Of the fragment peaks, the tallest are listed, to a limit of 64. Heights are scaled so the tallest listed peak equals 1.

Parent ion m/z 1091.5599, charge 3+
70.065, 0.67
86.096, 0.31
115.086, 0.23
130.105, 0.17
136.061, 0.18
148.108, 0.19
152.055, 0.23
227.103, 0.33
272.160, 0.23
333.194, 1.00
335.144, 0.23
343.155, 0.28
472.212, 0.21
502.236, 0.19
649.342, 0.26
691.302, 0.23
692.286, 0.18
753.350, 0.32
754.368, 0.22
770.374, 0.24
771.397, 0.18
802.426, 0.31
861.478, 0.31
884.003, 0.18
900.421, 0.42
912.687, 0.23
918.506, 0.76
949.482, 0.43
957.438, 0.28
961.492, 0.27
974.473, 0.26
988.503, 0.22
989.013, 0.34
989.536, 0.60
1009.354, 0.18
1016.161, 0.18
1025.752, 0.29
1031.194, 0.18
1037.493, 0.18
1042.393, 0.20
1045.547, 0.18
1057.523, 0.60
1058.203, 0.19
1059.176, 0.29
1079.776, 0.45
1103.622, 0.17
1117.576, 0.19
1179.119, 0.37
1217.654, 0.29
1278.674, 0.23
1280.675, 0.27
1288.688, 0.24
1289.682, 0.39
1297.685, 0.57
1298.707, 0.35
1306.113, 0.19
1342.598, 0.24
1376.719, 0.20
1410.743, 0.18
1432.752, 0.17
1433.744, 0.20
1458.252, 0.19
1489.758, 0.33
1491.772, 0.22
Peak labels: {"y2 +WK": 333.194, "y7": 861.478, "y8 +G": 918.506, "y9 +A": 989.536, "y11 +DL": 1217.654, "y12 +A": 1288.688, "y14 +GS": 1432.752, "y15 +G": 1489.758, "y19++": 988.503, "b5": 472.212, "b8 +LNA": 770.374, "b10 +FG": 974.473, "b13 +PLL": 1297.685, "y25-H2O++": 1278.674, "b8-NH3": 753.350, "b9-NH3": 900.421, "b10-NH3": 957.438, "b13-NH3": 1280.675, "b14-H2O": 1376.719, "int. PE": 227.103, "imm(P)": 70.065, "imm(L/I)": 86.096, "y14 iso1": 1433.744}
Potential peptides: {"ASQNALNAFGPLLPEFLGGSADLAGSNLTLWK": "90%"}
Calculated monoisotopic mass: 3271.6877 Da
Intensity explained: 45%
Bonds covered: 12 of 31
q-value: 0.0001
Species: Pseudomonas taiwanensis
Measured neutral mass: 3271.658 Da
Residues whose order the peaks leave open: A1-A5, L6-A8, F9-G10, P11-L13, P14-L17, G19-S20, D22-L23, S26-L30, W31-K32

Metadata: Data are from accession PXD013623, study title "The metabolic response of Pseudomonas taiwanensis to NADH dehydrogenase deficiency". Sample organism: Pseudomonas taiwanensis. Sample conditions: strain: VLB120; material: cells. Peptides were produced with trypsin as the protease. The instrument in this experiment was 6550 iFunnel Q-TOF LC/MS.